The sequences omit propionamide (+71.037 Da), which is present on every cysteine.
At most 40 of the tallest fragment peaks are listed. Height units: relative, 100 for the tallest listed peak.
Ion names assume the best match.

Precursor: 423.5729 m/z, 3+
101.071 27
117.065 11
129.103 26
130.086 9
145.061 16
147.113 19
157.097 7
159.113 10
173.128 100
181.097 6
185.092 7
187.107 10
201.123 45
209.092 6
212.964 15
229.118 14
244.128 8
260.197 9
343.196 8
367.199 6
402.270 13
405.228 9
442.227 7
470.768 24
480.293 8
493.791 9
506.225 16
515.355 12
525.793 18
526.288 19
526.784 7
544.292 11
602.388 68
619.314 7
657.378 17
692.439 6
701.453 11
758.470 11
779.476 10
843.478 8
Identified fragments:
ion	m/z
y(1)	147.113
y(2)	260.197
y(4)	544.292
y(5)	657.378
y(7)	843.478
y(8)^2	470.768
b(2)	201.123
y(1)-H2O	129.103
y(1)-NH3	130.086
y(4)-CH4SO	480.293
y(7)-CH4SO	779.476
y(9)-H2O^2	525.793
y(9)-NH3^2	526.288
a(2)	173.128
internal PS-CO	157.097
internal SV-CO	159.113
internal PS	185.092
internal SV	187.107
imm Q	101.071
Best match: SLQPSVLM[Oxidation]HLK
How sure: high
Calculated monoisotopic mass: 1267.6958 Da; Precursor error: +0.8 ppm; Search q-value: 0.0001; From protein: COMM domain-containing protein 5 (COMMD5, Q5E9K1); Residues: 171-181; Protein's organism: Bos taurus; Neutral mass: 1267.697 Da
Probable second peptide in the scan: SGVSLAALK, charge 2, m/z 423.26; its peaks: b(2) 145.061, b(3) 244.128, y(4) 402.270, y(5) 515.355, y(6) 602.388, y(7) 701.453

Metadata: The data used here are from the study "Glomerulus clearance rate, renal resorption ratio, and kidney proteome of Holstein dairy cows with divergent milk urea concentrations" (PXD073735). Sample organism: Bos taurus. Sample details: strain: German Holstein; material: kidney cortex and medulla; medium: total mixed ration, 15% crude protein. Proteolysis: trypsin. Spectra from Q Exactive HF.